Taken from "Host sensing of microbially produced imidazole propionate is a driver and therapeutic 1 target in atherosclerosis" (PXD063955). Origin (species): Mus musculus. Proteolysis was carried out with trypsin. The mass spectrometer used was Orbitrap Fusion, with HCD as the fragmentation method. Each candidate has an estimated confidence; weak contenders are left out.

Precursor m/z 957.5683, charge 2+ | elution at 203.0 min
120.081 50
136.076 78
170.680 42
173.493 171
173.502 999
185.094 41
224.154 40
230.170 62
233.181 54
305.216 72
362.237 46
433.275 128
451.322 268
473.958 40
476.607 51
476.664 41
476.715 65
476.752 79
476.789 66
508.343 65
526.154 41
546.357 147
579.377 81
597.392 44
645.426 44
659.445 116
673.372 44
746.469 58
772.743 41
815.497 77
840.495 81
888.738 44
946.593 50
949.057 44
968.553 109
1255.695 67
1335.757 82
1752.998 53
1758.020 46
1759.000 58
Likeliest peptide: (tmtpro)-GALLSSIQNFQK(tmtpro) (99%)
Molecular formula: C74[13C]14H146N18[15N]4O24 | Precursor mass error: -0.6 ppm | Intensity explained: 39% | Organism: Mus musculus | Measured neutral mass: 1913.122 Da | Order not fixed by the main ion series: S6-I7, N9-F10
Interpreted peaks: immonium F 120.08 | tag ion 305.22 | b1 362.24 | b2 433.28 | y1 451.32 | b3 546.36 | y2 579.38 | b4 659.45 | b5 746.47 | b6-H2O 815.50 | y4 840.50 | b7 946.59 | p-NH3^2 949.06 | y5 968.55 | y8 1255.70 | b10 1335.76